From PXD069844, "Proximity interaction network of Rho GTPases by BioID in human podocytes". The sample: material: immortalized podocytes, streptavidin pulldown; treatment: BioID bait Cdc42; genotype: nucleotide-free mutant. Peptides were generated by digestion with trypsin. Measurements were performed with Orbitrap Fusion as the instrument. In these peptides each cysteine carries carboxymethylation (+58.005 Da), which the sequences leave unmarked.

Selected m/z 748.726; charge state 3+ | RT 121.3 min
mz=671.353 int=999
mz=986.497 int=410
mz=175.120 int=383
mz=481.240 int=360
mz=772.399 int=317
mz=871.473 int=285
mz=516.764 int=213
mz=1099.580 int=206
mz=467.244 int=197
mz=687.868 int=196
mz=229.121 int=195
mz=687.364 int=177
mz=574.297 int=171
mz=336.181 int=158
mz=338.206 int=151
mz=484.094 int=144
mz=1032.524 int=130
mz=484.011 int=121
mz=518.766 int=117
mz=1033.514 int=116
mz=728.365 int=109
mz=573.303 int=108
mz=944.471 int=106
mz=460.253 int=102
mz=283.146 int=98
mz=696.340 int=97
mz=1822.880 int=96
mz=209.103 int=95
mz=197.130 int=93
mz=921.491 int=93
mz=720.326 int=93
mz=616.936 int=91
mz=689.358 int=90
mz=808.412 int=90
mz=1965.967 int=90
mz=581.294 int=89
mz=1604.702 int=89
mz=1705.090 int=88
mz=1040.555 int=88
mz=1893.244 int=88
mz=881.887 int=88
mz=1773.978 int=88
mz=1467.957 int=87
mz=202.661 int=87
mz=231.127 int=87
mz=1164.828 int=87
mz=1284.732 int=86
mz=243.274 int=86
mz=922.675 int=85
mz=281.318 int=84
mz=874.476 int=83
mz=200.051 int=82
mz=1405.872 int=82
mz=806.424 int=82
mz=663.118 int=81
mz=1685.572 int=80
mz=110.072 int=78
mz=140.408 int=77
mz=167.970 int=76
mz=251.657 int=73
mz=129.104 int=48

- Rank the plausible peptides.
  [-17.0265]-QIIDQDKHALLDVTPNAVDR (0.99)

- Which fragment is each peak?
  immonium H: 110.072
y1: 175.120
a2: 197.130
internal HA: 209.103
internal ID: 229.121
y6(2+): 336.181
b3: 338.206
y4: 460.253
b8(2+): 481.240
b9(2+): 516.764
b10(2+): 573.303
y5: 574.297
b5: 581.294
y6: 671.353
b12(2+): 687.364
b12(2+)+i: 687.868
y7: 772.399
b7-H2O: 806.424
y8: 871.473
b8-NH3: 944.471
y9: 986.497
b9: 1032.524
y10: 1099.580

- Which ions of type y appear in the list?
  y1, y4, y5, y6, y7, y8, y9 and y10.